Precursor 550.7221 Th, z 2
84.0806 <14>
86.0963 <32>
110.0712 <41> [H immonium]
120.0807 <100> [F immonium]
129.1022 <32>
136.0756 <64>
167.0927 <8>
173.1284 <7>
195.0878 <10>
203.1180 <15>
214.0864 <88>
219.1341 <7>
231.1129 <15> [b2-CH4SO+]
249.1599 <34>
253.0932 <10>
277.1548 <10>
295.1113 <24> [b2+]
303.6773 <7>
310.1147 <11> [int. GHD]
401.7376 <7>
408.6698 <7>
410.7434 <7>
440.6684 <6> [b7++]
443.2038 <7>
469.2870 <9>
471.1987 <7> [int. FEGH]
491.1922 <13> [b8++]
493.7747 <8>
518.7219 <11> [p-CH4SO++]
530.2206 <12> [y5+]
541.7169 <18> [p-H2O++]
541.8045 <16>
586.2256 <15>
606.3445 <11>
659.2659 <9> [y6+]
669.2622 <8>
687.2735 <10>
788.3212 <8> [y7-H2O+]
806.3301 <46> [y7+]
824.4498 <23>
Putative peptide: FM[Oxidation]FEGHDTT, probability 0.99
Molecular formula: C48H65N11O17S; Monoisotopic mass: 1099.4281 Da; Intensity explained: 41%; Backbone bonds with an ion: 5 of 8; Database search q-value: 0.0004; Observed mass: 1099.430 Da; Order taken from the database: F1-M2, G5-D7

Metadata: Sample source (organism): Homo sapiens. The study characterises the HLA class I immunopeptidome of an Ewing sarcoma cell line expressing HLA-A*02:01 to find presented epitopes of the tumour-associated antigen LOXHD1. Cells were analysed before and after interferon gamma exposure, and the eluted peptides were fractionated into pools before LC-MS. Sample details: run type: fraction series; strain: SK-N-MC expressing HLA-A*02:01; material: cells; health: Ewing sarcoma; treatment: interferon gamma; dose: 100 IU/mL; time: 24 h; extract: HLA class I peptides (bb7.2 immunoprecipitation); fraction: 7. No protease step here; the peptides were measured undigested. Data were collected with HCD fragmentation on Orbitrap Fusion.